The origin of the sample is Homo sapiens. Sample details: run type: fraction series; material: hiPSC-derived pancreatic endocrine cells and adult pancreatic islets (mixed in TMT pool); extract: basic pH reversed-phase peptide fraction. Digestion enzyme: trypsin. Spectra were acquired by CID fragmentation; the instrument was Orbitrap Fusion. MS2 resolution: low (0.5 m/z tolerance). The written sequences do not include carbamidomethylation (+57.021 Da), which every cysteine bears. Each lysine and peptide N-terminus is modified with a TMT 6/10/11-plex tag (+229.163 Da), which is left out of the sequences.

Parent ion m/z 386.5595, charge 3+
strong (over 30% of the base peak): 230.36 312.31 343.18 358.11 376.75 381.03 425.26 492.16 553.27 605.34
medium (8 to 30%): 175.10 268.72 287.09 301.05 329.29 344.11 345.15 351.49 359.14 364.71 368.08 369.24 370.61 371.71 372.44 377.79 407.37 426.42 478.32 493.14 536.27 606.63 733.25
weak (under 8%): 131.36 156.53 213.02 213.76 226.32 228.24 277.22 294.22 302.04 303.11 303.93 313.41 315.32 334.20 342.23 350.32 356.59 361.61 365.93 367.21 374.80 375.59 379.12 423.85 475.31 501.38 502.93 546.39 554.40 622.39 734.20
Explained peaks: 175.10 (y1), 312.31 (y2), 156.53 (y2^2), 425.26 (y3), 553.27 (y4), 277.22 (y4^2), 407.37 (y6^2), 345.15 (b1), 605.34 (b3), 733.25 (b4), 367.21 (b4^2), 423.85 (b5^2), 536.27 (y4-NH3), 358.11 (b4-H2O^2), 492.16 (b2 or b6^2), 426.42 (y3 M+1), 554.40 (y4 M+1), 734.20 (b4 M+1)
Possible peptides: {"DFLQLHR": "secure"}
Calculated monoisotopic mass: 1156.6556 Da | Mass error: +0.9 ppm | Matched intensity: 47% | Bonds covered: 5 of 6 | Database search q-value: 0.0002 | Protein: Phospholipase D2 (PLD2, O14939) | Neutral mass: 1156.657 Da